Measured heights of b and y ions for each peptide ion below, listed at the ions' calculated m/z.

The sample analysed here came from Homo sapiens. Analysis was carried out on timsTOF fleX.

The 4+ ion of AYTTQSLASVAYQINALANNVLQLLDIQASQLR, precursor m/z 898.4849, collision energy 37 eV
288.203 22 y2
351.698 90 y6(2+)
408.240 85 y7(2+)
503.294 41 y4
565.262 39 b5
574.331 23 y5
642.867 52 y11(2+)
699.409 100 y12(2+)
702.389 43 y6
765.378 15 b7
815.473 38 y7
836.415 17 b8
930.500 36 y8
955.047 28 y17(2+)
990.565 43 y18(2+)
1022.515 92 b10
1043.584 57 y9
1093.552 43 b11
1104.129 39 y20(2+)
1156.668 10 y10
1168.158 52 y21(2+)

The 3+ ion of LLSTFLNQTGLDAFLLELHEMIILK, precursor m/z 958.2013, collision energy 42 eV
314.207 81 b3
415.255 62 b4
486.365 76 y4
562.324 73 b5
563.320 53 y9(2+)
675.408 10 b6
676.405 21 y11(2+)
746.448 41 y6
785.457 35 y13(2+)
789.451 26 b7
883.507 18 y7
899.513 39 y15(2+)
917.509 49 b8
928.023 38 y16(2+)
978.547 87 y17(2+)
996.591 58 y8
1018.557 32 b9
1042.577 66 y18(2+)
1064.078 75 b19(2+)
1099.598 77 y19(2+)
1125.634 20 y9
1156.140 90 y20(2+)
1194.119 30 b21(2+)
1229.674 32 y21(2+)
1238.718 9 y10
1280.198 100 y22(2+)
1307.203 73 b23(2+)
1323.714 46 y23(2+)
1351.802 40 y11

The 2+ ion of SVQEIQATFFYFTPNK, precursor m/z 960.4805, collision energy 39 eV
315.166 23 b3
358.208 28 y3
444.209 30 b4
459.256 100 y4
557.293 30 b5
606.325 33 y5
685.352 31 b6
756.389 75 b7
769.388 38 y6
857.436 12 b8
916.456 28 y7
1004.505 21 b9
1063.525 23 y8
1151.573 19 b10
1164.572 30 y9
1235.609 25 y10
1314.636 26 b11
1363.668 48 y11
1476.752 26 y12
1562.753 24 b13
1605.795 25 y13

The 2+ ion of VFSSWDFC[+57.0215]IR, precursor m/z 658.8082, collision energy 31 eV
247.144 40 b2
334.176 24 b3
448.234 25 y3
595.302 85 y4
607.287 18 b5
710.329 31 y5
722.314 31 b6
896.408 57 y6
983.440 24 y7
1070.472 100 y8
1217.541 40 y9

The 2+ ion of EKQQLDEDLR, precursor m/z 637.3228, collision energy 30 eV
258.145 70 b2
403.230 100 y3
514.262 47 b4
532.273 37 y4
647.299 34 y5
760.384 12 y6
888.442 90 y7
1016.501 50 y8

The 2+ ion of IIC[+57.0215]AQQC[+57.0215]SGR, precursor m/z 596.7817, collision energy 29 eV
387.206 40 b3
458.243 25 b4
735.320 50 y6
806.357 100 y7
966.388 91 y8
1018.444 21 b9
1079.472 25 y9

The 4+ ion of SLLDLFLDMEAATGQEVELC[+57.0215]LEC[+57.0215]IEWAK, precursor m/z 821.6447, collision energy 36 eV
314.207 56 b3
404.229 57 y3
533.272 72 y4
542.318 36 b5
604.776 35 y9(2+)
646.356 70 y5
689.387 48 b6
802.471 28 b7
806.387 51 y6
917.498 47 b8
932.434 100 y15(2+)
935.429 34 y7
982.958 52 y16(2+)
1048.513 18 y8
1048.538 20 b9
1177.581 9 b10
1208.544 16 y9
1321.628 18 y10

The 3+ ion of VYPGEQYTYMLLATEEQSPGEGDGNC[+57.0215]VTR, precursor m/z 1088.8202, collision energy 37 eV
581.251 40 y11(2+)
624.767 94 y12(2+)
753.318 95 y14(2+)
868.363 94 y16(2+)
878.378 78 y8
1007.421 100 y9
1101.489 74 b9
1161.495 62 y11
1529.734 36 b13